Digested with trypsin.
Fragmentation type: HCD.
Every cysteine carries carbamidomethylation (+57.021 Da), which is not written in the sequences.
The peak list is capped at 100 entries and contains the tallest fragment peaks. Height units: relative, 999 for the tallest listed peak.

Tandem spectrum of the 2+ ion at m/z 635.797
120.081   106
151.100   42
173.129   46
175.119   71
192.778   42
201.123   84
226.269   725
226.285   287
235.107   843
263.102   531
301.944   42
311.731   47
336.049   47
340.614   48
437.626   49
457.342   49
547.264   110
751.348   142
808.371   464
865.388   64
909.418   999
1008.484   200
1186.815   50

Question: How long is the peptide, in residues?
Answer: A total of 11 residues.

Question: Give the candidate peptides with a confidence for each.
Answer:
1. DFVTGGFWGER: 0.99

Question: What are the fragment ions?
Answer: 175.119 -> y1 +R, 547.264 -> y4 +WGE, 751.348 -> y6 +GF, 808.371 -> y7 +G, 909.418 -> y8 +T, 1008.484 -> y9 +V, 263.102 -> b2 +DF, 235.107 -> a2, 173.129 -> int(VT-CO), 201.123 -> int(VT), 120.081 -> imm F

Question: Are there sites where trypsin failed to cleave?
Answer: No missed sites.

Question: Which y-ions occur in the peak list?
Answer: y1, y4, y6, y7, y8 and y9.

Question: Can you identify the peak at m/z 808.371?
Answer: The ion at m/z 808.371 is y7, corresponding to the last 7 residues (GGFWGER), charge 1+.